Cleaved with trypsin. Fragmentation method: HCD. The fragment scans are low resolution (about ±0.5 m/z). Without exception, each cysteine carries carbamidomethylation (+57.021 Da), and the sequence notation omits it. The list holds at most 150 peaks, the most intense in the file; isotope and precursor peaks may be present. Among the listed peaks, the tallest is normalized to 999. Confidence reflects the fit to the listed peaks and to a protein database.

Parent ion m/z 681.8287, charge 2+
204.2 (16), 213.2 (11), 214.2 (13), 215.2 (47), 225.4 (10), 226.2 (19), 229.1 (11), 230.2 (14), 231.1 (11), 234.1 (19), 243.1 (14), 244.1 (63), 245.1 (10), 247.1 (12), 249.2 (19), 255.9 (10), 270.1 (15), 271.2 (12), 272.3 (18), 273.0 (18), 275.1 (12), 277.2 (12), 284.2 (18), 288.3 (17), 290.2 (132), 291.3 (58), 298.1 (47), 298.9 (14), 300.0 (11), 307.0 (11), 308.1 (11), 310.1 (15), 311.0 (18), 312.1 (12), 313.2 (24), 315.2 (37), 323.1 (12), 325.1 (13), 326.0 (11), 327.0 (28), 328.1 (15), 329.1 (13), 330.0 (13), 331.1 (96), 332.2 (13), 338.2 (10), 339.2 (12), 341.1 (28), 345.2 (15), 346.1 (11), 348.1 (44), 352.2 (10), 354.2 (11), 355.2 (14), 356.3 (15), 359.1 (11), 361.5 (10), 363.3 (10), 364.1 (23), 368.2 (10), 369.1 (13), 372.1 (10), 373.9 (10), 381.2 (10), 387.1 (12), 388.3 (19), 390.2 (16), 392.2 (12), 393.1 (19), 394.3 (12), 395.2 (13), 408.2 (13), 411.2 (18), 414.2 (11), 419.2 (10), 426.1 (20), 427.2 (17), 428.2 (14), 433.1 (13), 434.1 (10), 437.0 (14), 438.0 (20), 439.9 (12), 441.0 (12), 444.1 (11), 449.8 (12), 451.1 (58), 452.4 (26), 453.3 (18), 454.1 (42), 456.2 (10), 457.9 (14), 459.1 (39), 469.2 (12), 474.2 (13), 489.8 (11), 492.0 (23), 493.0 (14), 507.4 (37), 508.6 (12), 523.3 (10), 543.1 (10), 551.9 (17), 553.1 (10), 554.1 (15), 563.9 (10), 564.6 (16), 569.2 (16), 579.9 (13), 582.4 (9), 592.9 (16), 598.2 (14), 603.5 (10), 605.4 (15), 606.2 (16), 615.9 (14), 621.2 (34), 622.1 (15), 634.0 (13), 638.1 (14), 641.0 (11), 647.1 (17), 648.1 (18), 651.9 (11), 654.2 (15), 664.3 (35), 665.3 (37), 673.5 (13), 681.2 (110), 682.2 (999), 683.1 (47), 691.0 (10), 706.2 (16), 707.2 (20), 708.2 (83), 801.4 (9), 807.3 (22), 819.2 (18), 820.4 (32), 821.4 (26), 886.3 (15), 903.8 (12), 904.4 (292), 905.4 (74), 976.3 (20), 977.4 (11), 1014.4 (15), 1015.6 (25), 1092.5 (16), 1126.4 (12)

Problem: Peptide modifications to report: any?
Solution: Nope.

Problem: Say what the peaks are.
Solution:
- y2 +CK, 307.0
- y3 +G, 364.1
- y4 +S, 451.1
- y6 +GI, 621.2
- y7 +S, 708.2
- y8 +V, 807.3
- y9 +P, 904.4
- b3 +SGW, 331.1
- b4 +Q, 459.1
- y4-H2O, 433.1
- y9-H2O, 886.3
- y10-H2O, 1014.4
- y6 iso1, 622.1
- y9 iso1, 905.4

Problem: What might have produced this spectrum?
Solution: SGWQPVSGISGCK
Estimated probability: 99%

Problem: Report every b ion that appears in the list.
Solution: b3 and b4.

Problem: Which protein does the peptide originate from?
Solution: Cell wall-binding protein YqgA (yqgA, P54484), residues 31 to 43.

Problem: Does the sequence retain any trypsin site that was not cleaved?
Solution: Count: 0.